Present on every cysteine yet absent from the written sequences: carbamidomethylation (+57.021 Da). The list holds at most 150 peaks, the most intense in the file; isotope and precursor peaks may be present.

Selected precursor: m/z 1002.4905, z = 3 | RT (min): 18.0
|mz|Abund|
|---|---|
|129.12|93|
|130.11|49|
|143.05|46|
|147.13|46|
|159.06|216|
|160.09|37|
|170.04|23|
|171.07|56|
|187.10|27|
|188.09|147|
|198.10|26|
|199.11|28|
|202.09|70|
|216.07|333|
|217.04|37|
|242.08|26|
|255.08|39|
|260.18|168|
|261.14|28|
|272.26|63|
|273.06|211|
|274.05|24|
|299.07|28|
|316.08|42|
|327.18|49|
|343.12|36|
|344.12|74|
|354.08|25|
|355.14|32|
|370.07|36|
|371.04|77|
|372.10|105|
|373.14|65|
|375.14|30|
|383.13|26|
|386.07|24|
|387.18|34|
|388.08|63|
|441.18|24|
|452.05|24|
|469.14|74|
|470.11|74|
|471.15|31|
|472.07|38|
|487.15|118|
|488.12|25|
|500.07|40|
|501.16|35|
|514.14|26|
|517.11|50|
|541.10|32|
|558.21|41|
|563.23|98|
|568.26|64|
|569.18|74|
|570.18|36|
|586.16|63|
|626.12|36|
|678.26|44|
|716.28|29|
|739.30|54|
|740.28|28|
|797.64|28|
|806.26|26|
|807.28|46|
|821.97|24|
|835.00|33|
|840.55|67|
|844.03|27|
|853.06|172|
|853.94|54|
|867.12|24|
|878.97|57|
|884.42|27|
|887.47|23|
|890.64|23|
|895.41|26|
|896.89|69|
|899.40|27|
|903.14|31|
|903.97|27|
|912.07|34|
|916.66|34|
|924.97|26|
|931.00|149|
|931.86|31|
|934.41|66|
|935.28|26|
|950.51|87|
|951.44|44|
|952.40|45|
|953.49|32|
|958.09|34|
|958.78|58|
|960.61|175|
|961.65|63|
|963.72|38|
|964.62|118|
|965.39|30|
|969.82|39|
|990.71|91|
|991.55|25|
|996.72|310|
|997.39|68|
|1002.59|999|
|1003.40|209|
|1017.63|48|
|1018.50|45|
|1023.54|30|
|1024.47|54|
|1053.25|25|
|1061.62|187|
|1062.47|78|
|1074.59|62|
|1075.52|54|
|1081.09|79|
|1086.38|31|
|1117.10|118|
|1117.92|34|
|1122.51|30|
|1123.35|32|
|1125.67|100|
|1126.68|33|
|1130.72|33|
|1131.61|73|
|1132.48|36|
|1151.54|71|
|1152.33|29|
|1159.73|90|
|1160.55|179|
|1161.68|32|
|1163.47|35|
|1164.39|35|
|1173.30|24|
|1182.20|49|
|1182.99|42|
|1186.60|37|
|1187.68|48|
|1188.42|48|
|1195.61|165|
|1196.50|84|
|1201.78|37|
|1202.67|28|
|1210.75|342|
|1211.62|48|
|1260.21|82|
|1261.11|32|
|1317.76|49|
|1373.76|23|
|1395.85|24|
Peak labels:
y1: 147.13
y2: 260.18
y3: 375.14
y5: 563.23
y6: 678.26
y7: 806.26
y8: 934.41
y10: 1163.47
y15²⁺: 853.06
y17²⁺: 960.61
y19²⁺: 1061.62
y20²⁺: 1125.67
y21²⁺: 1182.20
y22²⁺: 1210.75
y23²⁺: 1260.21
y24²⁺: 1317.76
y26²⁺: 1395.85
y26³⁺: 931.00
y27³⁺: 964.62
b2: 216.07
b3: 273.06
b4: 372.10
b5: 487.15
b6: 586.16
b9: 884.42
b11: 1086.38
b26²⁺: 1373.76
y2-H2O: 242.08
b2-H2O: 198.10
b3-H2O: 255.08
b4-H2O: 354.08
b4-NH3: 355.14
b5-H2O: 469.14
b5-NH3: 470.11
b6-H2O: 568.26
b8-NH3: 739.30
a2: 188.09
a4: 344.12
a6: 558.21
precursor-H2O³⁺: 996.72
b5-NH3+i: 471.15
b5+i: 488.12
b8-NH3+i: 740.28
y8+i: 935.28
Matches:
- NTGVDVGLQSDSKPETTLNDKQDSTDLK - high
Calculated monoisotopic mass: 3004.4473 Da
Mass error: +0.8 ppm
Share of listed intensity explained: 39%
Bond coverage: 19 of 27
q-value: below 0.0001
Source protein: Eukaryotic translation initiation factor 4G1, isoform B (eIF4G1, A8DZ29)
Species: Drosophila melanogaster
Precursor neutral mass: 3004.450 Da
Order not fixed by the main ion series: S10-D11, S12-K13, P14-L18, N19-D20, S24-T25

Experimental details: Species in the dataset: Drosophila melanogaster and Homo sapiens. Recorded for this sample: strain: S2. The protein sample was treated with trypsin for digestion. The mass spectrometer used for acquisition was Orbitrap Fusion. Fragment masses are of low resolution, good to about 0.5 m/z.